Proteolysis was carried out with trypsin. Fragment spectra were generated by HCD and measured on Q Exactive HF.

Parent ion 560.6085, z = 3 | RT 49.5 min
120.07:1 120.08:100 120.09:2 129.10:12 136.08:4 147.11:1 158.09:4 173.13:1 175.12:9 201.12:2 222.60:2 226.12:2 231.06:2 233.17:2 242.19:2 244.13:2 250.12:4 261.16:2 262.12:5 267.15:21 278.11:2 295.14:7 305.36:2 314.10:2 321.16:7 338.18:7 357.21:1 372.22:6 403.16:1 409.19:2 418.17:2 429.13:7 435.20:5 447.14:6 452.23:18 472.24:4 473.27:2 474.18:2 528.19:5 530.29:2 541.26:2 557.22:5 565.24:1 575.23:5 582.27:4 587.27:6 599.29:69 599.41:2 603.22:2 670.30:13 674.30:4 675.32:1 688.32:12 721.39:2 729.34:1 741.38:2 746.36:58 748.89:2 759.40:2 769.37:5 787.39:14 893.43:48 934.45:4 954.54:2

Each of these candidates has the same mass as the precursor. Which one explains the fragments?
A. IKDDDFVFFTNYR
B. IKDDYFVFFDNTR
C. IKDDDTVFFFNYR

C, i.e. IKDDDTVFFFNYR. Matched b and y ions: 7 for A, 4 for B and 14 for C.

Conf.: high
Assigned peaks: 120.08 [imm F], 599.29 [y4], 746.36 [y5], 893.43 [y6], 267.15 [int FF-CO], 452.23 [y3], 787.39 [b7], 670.30 [b6-H2O], 688.32 [b6], 175.12 [y1], 321.16 [y2-NH3], 295.14 [int FF], 338.18 [y2], 447.14 [int DDDT], 587.27 [b5], 435.20 [y3-NH3], 769.37 [b7-H2O], 262.12 [int FN], 158.09 [y1-NH3], 934.45 [b8], 250.12 [int NY-CO], 472.24 [b4], 582.27 [y4-NH3], 136.08 [imm Y], 244.13 [int KD], 201.12 [int TV], 278.11 [int NY], 474.18 [int KDDD], 541.26 [b9++], 231.06 [int DD], 409.19 [int FFN], 242.19 [b2], 173.13 [int TV-CO], 729.34 [y5-NH3], 357.21 [b3]